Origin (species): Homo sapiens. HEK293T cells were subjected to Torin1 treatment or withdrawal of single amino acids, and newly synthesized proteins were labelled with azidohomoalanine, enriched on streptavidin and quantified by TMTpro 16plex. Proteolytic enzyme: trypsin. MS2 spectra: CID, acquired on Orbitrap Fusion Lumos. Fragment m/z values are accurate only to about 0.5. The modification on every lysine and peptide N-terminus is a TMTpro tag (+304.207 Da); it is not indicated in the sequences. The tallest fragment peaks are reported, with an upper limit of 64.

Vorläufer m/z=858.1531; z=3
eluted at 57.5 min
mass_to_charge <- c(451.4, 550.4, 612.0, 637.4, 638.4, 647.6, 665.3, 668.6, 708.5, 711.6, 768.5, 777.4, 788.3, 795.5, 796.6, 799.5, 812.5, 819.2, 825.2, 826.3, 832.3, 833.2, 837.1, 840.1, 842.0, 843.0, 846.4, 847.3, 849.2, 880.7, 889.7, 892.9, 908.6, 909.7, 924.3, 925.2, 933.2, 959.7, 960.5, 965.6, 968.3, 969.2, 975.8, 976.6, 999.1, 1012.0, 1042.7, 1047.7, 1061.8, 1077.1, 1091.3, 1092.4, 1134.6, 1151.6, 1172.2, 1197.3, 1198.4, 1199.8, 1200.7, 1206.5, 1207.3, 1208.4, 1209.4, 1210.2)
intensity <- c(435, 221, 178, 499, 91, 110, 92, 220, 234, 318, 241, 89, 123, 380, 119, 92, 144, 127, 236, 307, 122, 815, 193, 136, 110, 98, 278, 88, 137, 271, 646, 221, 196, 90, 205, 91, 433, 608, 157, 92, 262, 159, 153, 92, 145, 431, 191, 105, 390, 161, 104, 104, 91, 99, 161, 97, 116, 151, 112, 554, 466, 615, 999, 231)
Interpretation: DKLEQAQNELSAWK (0.99)
Elemental formula: C96[13C]21H189N23[15N]6O34 | Calculated mass: 2571.4478 Da | Matched intensity: 40% | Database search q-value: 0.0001 | Measured neutral mass: 2571.437 Da
Explained peaks: {"y1": 451.4, "b5++": 612.0, "y2": 637.4, "y2 M+1": 638.4, "b6++": 647.6, "y3": 708.5, "b7++": 711.6, "b8++": 768.5, "y4": 795.5, "y4 M+1": 796.6, "b9++": 833.2, "b10++": 889.7, "y5": 908.6, "y5 M+1": 909.7, "b11++": 933.2, "b12-H2O++": 959.7, "b3": 965.6, "b13++": 1061.8, "y13++": 1077.1, "y7": 1151.6}